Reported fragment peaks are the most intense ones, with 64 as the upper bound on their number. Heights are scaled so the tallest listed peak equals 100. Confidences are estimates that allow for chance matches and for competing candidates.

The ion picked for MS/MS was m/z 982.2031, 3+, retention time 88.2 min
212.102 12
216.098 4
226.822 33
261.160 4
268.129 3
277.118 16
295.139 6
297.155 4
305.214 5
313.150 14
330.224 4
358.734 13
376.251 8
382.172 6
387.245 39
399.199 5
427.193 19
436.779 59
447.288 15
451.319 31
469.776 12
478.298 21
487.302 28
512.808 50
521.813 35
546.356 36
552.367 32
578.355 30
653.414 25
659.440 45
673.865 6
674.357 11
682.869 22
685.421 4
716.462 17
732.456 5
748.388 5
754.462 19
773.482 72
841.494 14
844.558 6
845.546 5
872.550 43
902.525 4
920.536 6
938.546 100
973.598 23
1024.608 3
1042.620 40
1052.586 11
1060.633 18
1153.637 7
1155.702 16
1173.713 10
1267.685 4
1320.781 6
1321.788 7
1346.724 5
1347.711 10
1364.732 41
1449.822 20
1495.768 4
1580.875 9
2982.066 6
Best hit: [+304.2071]-AAVLGGVTSIFEMPNTNPSTTTK[+304.2071]
Est. probability: 0.99
Molecular formula: C117[13C]14H216N28[15N]4O41S
Backbone bonds with an ion: 22 of 22
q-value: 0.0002
From protein: Dihydroorotase (pyrC, Q6MJT0)
Location: 89-111
Organism: Bdellovibrio bacteriovorus
Order taken from the database: none
Fragment assignments:
m/z 212.10: internal PN
m/z 216.10: internal NT
m/z 261.16: internal IF
m/z 277.12: internal FE
m/z 295.14: internal PNT-H2O
m/z 305.21: intact tag
m/z 313.15: internal PNT
m/z 376.25: b1
m/z 427.19: internal PNTN
m/z 447.29: b2
m/z 451.32: y1
m/z 469.78: y6^2+
m/z 546.36: b3
m/z 552.37: y2
m/z 653.41: y3
m/z 659.44: b4
m/z 673.87: y10-H2O^2+
m/z 674.36: y10-NH3^2+
m/z 682.87: y10^2+
m/z 716.46: b5
m/z 748.39: y11^2+
m/z 754.46: y4
m/z 773.48: b6
m/z 841.49: y5
m/z 844.56: a7
m/z 872.55: b7
m/z 920.54: y6-H2O
m/z 938.55: y6
m/z 973.60: b8
m/z 1042.62: b9-H2O
m/z 1052.59: y7
m/z 1060.63: b9
m/z 1153.64: y8
m/z 1155.70: b10-H2O
m/z 1173.71: b10
m/z 1267.69: y9
m/z 1320.78: b11
m/z 1321.79: b11 isotope
m/z 1346.72: y10-H2O
m/z 1347.71: y10-NH3
m/z 1364.73: y10
m/z 1449.82: b12
m/z 1495.77: y11
m/z 1580.88: b13

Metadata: The sample originates from Bdellovibrio bacteriovorus HD100. Experimental condition: strain: HD100 and K-12 MG1655; material: cell pellet; genotype: wild type; medium: Ca/HEPES buffer. Enzymatic digestion was performed using trypsin. What were the spectra measured on? Orbitrap Fusion Lumos.